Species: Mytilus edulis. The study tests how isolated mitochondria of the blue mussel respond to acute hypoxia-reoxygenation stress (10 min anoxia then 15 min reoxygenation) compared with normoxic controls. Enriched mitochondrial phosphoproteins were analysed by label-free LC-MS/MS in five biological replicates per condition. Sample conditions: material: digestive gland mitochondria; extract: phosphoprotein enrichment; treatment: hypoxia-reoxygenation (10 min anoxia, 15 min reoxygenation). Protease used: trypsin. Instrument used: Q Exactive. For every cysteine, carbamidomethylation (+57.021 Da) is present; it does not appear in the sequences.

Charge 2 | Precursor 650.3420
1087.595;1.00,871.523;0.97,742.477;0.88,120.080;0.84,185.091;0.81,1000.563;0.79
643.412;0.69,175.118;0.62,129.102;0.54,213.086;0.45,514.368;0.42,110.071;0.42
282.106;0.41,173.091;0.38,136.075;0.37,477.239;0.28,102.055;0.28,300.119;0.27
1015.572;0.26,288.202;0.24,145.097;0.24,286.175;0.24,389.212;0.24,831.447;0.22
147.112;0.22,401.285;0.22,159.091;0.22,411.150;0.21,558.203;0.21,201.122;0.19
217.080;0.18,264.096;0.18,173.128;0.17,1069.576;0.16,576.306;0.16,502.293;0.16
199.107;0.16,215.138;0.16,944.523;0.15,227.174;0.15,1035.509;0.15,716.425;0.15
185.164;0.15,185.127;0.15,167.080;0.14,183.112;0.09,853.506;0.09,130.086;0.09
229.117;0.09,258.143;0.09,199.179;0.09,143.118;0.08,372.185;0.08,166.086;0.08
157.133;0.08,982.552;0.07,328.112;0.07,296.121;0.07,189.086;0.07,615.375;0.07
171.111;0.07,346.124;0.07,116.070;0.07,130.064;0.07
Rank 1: DPSEEVEILLR, probability 0.99
Mods: none; Molecular formula: C56H94N14O21; Calculated monoisotopic mass: 1298.6718 Da; Error: -1.8 ppm; From protein: non-specific serine/threonine protein kinase (MEDL_26216, A0A8S3RZG8); Position in protein: 427-437; Neutral mass: 1298.669 Da
Assignments: imm. E = 102.06 | y(1) = 175.12 | a(2) = 185.09 | internal SE-CO = 189.09 | internal IL-CO = 199.18 | internal EV-CO = 201.12 | b(2) = 213.09 | internal SE = 217.08 | internal IL = 227.17 | internal EV = 229.12 | b(3)-H2O = 282.11 | y(2) = 288.20 | b(3) = 300.12 | internal SEE-H2O = 328.11 | internal SEE = 346.12 | y(3) = 401.29 | b(4)-H2O = 411.15 | y(4) = 514.37 | b(5) = 558.20 | y(5) = 643.41 | y(6) = 742.48 | y(7)-H2O = 853.51 | y(7) = 871.52 | y(8)-H2O = 982.55 | y(8) = 1000.56 | y(9)-H2O = 1069.58 | y(9) = 1087.60
Probably mixed in: TAIAIDTIINQK, 2+, precursor 650.88. Ions: y(1) = 147.11 | b(2) = 173.09 | b(3) = 286.18 | y(3) = 389.21 | y(4) = 502.29 | y(6) = 716.43 | y(9) = 1015.57